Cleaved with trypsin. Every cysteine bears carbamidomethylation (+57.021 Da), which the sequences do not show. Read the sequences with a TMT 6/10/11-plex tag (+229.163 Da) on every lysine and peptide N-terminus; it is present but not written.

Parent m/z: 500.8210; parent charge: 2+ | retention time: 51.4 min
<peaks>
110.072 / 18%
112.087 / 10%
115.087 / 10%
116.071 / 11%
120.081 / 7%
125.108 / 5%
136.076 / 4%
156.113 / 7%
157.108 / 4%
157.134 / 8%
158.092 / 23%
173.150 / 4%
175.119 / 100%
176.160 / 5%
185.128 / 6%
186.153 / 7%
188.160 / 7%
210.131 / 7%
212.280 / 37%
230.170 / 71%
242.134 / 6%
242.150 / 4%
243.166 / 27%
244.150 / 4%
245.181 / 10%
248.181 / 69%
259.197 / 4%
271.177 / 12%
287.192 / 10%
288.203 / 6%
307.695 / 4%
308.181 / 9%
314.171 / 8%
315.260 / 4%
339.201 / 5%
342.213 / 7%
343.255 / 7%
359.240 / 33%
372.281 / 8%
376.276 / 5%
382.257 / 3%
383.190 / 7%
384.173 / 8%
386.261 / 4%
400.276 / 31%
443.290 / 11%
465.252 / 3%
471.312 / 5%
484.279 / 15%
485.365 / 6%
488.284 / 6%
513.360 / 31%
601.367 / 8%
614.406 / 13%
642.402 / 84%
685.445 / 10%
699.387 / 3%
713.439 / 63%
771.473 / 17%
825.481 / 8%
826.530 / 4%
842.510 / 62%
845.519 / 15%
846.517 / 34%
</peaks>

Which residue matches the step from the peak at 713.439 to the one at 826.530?
Here the gap is 113.091, a match for leucine or isoleucine (L/I) with its residue mass of 113.084.

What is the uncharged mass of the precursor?
By the relation M = (m/z − 1.00728) × 2, M is 999.627 Da.

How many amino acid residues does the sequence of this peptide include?
It contains 7 residues.

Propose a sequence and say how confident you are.
GLLEAIR
Conf.: high

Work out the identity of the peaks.
112.087 = immonium R-NH3, 157.108 = y1-H2O, 157.134 = internal AI-CO, 158.092 = y1-NH3, 175.119 = y1, 185.128 = internal AI, 230.170 = cleaved tag, 259.197 = a1, 271.177 = y2-NH3, 287.192 = b1, 288.203 = y2, 314.171 = internal LEA, 342.213 = y3-NH3, 359.240 = y3, 372.281 = a2, 400.276 = b2, 485.365 = a3, 488.284 = y4, 513.360 = b3, 601.367 = y5, 614.406 = a4, 642.402 = b4, 685.445 = a5, 713.439 = b5, 826.530 = b6